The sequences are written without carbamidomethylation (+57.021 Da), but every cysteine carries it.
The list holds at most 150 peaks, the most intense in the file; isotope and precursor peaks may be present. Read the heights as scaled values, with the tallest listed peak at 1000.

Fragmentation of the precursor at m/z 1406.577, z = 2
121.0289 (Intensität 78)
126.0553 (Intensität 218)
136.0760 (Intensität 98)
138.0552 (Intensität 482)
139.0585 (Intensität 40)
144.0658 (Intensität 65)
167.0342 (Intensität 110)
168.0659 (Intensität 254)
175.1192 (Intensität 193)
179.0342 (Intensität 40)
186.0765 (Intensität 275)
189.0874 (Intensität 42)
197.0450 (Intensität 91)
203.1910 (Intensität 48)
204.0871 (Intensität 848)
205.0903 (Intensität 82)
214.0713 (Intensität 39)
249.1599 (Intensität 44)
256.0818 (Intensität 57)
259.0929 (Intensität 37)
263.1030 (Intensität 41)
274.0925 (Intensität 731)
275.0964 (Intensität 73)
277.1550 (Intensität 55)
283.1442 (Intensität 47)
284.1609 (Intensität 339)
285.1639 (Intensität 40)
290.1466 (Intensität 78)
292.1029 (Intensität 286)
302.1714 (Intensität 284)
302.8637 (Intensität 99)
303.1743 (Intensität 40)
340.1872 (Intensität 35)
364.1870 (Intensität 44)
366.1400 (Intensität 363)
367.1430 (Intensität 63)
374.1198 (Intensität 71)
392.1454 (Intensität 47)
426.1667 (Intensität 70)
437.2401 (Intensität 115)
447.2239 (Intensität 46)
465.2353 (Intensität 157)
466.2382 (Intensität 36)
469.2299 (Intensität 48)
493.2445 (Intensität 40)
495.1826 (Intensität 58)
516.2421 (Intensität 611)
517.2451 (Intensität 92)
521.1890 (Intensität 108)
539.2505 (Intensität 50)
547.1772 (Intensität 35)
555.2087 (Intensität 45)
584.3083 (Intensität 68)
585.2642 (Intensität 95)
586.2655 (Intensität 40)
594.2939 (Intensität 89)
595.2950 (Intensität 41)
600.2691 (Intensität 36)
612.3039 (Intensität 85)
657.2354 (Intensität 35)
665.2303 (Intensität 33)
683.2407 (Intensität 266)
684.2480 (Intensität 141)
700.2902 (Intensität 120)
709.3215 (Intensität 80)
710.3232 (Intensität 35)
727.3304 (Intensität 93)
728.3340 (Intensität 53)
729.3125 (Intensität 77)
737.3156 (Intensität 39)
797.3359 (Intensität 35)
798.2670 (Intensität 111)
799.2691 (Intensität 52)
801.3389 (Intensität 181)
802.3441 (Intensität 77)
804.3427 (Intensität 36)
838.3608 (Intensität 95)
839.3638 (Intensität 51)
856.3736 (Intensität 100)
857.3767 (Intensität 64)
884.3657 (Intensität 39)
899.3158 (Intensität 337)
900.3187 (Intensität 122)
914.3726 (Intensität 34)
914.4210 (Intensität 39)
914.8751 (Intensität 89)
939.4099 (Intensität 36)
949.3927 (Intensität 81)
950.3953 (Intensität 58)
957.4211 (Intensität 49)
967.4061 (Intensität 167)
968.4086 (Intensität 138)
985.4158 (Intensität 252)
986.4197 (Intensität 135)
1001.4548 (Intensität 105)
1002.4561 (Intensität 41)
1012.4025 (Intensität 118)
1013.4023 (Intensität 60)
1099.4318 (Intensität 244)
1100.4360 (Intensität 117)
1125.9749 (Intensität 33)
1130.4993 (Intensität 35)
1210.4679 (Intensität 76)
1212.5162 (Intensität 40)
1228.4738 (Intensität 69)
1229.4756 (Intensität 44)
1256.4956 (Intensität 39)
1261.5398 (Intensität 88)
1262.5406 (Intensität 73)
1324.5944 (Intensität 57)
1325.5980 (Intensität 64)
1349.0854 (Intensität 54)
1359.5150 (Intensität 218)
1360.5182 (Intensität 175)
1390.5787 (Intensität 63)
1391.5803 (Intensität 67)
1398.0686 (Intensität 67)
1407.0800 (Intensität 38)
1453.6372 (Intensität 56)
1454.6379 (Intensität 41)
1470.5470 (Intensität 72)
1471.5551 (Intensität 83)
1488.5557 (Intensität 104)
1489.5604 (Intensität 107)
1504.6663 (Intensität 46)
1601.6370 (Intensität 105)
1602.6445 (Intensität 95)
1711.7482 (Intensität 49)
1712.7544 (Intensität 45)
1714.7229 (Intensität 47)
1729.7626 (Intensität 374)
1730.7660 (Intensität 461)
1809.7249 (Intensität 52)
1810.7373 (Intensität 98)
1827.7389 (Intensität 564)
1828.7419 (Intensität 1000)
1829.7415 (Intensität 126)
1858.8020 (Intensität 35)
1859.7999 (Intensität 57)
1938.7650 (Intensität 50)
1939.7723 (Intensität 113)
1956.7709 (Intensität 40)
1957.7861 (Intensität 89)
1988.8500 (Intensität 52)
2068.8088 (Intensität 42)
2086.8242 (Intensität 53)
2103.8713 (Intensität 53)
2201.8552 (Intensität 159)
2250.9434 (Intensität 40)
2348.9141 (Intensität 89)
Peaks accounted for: 175.1192 y1 +R | 290.1466 y2 +D | 516.2421 y4 +PE | 683.2407 y5 +S[Phospho] | 798.2670 y6 +D | 899.3158 y7 +T | 1012.4025 y8 +L | 1099.4318 y9 +S | 1228.4738 y10 +E | 1359.5150 y11 +M | 1488.5557 y12 +E | 1601.6370 y13 +L | 1827.7389 y15 +PE | 914.3726 y15 2+ | 1956.7709 y16 +E | 189.0874 b2 +TS | 302.1714 b3 +L | 465.2353 b4 +Y | 612.3039 b5 +F | 727.3304 b6 +D | 856.3736 b7 +E | 985.4158 b8 +E | 1324.5944 b11 +PEL | 1453.6372 b12 +E | 585.2642 y5-H3PO4 | 665.2303 y5-H2O | 700.2902 y6-H3PO4 | 914.4210 y8-H3PO4 | 1001.4548 y9-H3PO4 | 1130.4993 y10-H3PO4 | 1210.4679 y10-H2O | 1261.5398 y11-H3PO4 | 1390.5787 y12-H3PO4 | 1470.5470 y12-H2O | 1729.7626 y15-H3PO4 | 1809.7249 y15-H2O | 1858.8020 y16-H3PO4 | 1938.7650 y16-H2O | 2068.8088 y17-NH3 | 284.1609 b3-H2O | 447.2239 b4-H2O | 594.2939 b5-H2O | 709.3215 b6-H2O | 838.3608 b7-H2O | 967.4061 b8-H2O | 437.2401 a4 | 584.3083 a5 | 957.4211 a8 | 1398.0686 precursor-NH3 2+ | 249.1599 int LY-CO | 259.0929 int EE | 263.1030 int FD | 277.1550 int LY | 340.1872 int PEL | 364.1870 int SLY | 374.1198 int DEE | 392.1454 int FDE | 426.1667 int YFD | 469.2299 int EPEL | 521.1890 int FDEE | 539.2505 int LYFD | 555.2087 int YFDE | 600.2691 int PELEM | 729.3125 int PELEME | 136.0760 immonium Y | 285.1639 b3-H2O isotope | 303.1743 b3 isotope | 466.2382 b4 isotope | 517.2451 y4 isotope | 586.2655 y5-H3PO4 isotope | 595.2950 b5-H2O isotope | 684.2480 y5 isotope | 710.3232 b6-H2O isotope | 728.3340 b6 isotope | 799.2691 y6 isotope | 839.3638 b7-H2O isotope | 857.3767 b7 isotope | 900.3187 y7 isotope | 968.4086 b8-H2O isotope | 986.4197 b8 isotope | 1002.4561 y9-H3PO4 isotope | 1013.4023 y8 isotope | 1100.4360 y9 isotope | 1229.4756 y10 isotope | 1262.5406 y11-H3PO4 isotope | 1325.5980 b11 isotope | 1360.5182 y11 isotope | 1391.5803 y12-H3PO4 isotope | 1454.6379 b12 isotope | 1471.5551 y12-H2O isotope | 1489.5604 y12 isotope | 1602.6445 y13 isotope | 1730.7660 y15-H3PO4 isotope | 1810.7373 y15-H2O isotope | 1828.7419 y15 isotope | 1829.7415 y15 2nd isotope | 1859.7999 y16-H3PO4 isotope | 1939.7723 y16-H2O isotope | 1957.7861 y16 isotope
Top hit: TSLYFDEEPELEMESLTDS[Phospho]PEDR
Confidence: 99%
Also possible: none
PTMs: phosphorylation on S19 | Chemical formula: C116H175N26O51PS | Calculated mass: 2811.1358 Da | Share of listed intensity explained: 66% | Backbone bonds with an ion: 19 of 22 | Protein's organism: Homo sapiens | Observed mass: 2811.139 Da | Residues the ladder does not order: T1-S2, P9-E10, P20-E21

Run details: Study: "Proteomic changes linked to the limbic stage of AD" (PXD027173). In terms of species, the sample is from Homo sapiens. Sample conditions: material: brain tissue, entorhinal cortex; clinical group: Alzheimer's disease (Braak stage III-IV); extract: Fe(III)-IMAC phosphopeptide enrichment. The protein sample was treated with trypsin for digestion. Instrument = Q Exactive HF; fragmentation = HCD.